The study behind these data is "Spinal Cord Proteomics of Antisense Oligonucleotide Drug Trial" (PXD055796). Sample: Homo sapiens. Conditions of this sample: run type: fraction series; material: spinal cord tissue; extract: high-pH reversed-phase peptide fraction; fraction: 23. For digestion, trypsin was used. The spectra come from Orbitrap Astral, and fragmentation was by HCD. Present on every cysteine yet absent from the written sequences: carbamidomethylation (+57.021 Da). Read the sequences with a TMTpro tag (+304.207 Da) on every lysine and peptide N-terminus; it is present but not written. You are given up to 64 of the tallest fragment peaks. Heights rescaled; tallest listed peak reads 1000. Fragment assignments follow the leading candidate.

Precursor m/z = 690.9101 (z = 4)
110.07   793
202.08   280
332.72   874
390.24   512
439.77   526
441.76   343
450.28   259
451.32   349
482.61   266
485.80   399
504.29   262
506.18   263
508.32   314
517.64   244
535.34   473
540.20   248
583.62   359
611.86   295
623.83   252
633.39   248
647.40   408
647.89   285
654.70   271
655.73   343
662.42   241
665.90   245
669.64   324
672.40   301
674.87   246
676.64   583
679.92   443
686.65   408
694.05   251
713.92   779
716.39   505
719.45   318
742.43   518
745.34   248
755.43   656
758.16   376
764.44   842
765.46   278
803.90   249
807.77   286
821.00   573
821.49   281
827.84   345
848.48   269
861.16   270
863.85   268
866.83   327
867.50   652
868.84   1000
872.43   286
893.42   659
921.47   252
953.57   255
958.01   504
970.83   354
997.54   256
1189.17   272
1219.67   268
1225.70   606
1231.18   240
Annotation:
- y3++, 332.72
- y4++, 390.24
- y5++, 439.77
- b5++, 450.28
- b6++, 485.80
- y6++, 504.29
- b7++, 535.34
- b10-H2O++, 647.89
- b3-NH3+, 672.40
- p-NH3++++, 686.65
- b11++, 713.92
- b12-H2O++, 755.43
- b12++, 764.44
- b6-NH3+, 953.57
Match: DRLPLAVVGSNTIIEVN[Deamidated]GKR - 98%
Theoretical neutral mass: 2759.6155 Da
Error: -1.5 ppm
Matched intensity: 27%
Bond coverage: 9 of 19
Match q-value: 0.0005
Species: Homo sapiens
Order not fixed by the main ion series: D1-L5, V8-N11, G18-R20